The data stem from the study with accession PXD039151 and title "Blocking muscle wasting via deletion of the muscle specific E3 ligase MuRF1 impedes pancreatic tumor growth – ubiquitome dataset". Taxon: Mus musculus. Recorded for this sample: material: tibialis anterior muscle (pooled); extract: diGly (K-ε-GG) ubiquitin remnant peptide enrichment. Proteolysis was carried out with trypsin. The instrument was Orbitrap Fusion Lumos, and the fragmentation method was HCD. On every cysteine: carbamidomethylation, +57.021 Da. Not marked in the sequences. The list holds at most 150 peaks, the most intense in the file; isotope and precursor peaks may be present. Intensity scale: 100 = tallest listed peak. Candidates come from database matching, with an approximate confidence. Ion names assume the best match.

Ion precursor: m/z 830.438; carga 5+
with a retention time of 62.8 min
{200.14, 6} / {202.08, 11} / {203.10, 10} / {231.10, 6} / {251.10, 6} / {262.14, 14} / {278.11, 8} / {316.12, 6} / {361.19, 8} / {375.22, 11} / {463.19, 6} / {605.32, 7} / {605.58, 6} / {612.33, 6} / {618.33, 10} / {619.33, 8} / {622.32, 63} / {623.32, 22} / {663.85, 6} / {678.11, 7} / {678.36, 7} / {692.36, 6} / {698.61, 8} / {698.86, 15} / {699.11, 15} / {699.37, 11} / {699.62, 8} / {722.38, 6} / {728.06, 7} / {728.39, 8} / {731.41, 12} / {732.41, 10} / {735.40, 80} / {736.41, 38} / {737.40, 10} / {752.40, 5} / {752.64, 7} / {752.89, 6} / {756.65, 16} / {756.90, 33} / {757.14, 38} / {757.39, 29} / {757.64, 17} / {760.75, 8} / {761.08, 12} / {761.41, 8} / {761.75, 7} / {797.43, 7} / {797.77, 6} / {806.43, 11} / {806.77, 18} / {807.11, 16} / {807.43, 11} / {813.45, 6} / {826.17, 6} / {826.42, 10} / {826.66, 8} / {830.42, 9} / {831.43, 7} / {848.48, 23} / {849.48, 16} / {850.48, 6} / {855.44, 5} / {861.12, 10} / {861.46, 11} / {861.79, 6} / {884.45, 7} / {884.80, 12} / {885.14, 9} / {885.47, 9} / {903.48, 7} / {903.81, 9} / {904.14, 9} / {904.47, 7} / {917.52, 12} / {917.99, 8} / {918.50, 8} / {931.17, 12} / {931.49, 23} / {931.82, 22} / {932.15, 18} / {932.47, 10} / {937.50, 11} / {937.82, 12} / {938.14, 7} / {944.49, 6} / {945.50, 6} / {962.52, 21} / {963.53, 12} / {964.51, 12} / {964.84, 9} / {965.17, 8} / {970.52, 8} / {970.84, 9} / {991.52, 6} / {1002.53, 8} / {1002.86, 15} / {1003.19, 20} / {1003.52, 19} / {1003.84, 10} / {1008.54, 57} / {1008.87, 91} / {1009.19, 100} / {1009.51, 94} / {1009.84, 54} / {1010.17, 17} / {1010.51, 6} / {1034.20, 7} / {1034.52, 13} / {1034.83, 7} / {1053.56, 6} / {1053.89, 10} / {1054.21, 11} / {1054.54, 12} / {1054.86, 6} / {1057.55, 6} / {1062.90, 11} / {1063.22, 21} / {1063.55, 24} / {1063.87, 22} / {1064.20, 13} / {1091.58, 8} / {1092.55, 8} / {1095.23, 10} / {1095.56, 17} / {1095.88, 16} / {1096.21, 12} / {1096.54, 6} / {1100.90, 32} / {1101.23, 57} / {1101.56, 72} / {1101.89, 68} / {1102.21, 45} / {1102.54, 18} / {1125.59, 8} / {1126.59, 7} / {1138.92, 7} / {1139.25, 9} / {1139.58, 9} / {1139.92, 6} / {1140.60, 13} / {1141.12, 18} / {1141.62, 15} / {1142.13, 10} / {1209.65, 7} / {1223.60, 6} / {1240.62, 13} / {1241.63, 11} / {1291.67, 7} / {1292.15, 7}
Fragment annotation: y_2 = 262.14, y_3 = 375.22, y_5 = 622.32, y_6 = 735.40, y_7 = 848.48, y_8 = 962.52, y_9 = 1125.59, y_10 = 1240.62, b_2 = 202.08, b_3 = 316.12, b_4 = 463.19, b_8 = 944.49, b_15 2+ = 813.45, b_19 2+ = 1034.52, b_21 2+ = 1140.60, b_21 3+ = 760.75, b_22 3+ = 806.43, b_24 3+ = 884.45, b_25 3+ = 903.48, b_28 3+ = 1008.54, b_29 3+ = 1062.90, b_30 3+ = 1100.90, y_8-NH3 = 945.50, y_10-NH3 = 1223.60, b_11-NH3 2+ = 612.33, int. IGW[+3.9949] = 361.19, y_5 M+1 = 623.32, y_6 M+1 = 736.41, y_6 M+2 = 737.40, b_21 3+ M+1 = 761.08, b_21 3+ M+2 = 761.41, b_21 3+ M+3 = 761.75, y_7 M+1 = 849.48, y_7 M+2 = 850.48, b_25 3+ M+1 = 903.81, b_25 3+ M+2 = 904.14, y_8 M+1 = 963.53, b_28 3+ M+1 = 1008.87, b_30 3+ M+1 = 1101.23, b_30 3+ M+2 = 1101.56, y_9 M+1 = 1126.59, y_10 M+1 = 1241.63
Best candidate: SNNFQKPKPAKGKAEAHFSLVHYAGTVDYNIIGW[+3.9949]LDK
Match confidence: 90%
Competing matches: none in contention
Modifications: oxidation to kynurenine on W34; Calculated monoisotopic mass: 4147.1279 Da; Explained intensity: 36%; Backbone bonds with an ion: 18 of 36; From protein: Myosin-4 (Myh4, Q5SX39); Residues: 563-599; Species: Mus musculus; Order taken from the database: S1-N2, Q5-K8, P9-E15, A16-S19, L20-V21, Y23-A24, T26-V27, G33-W34, D36-K37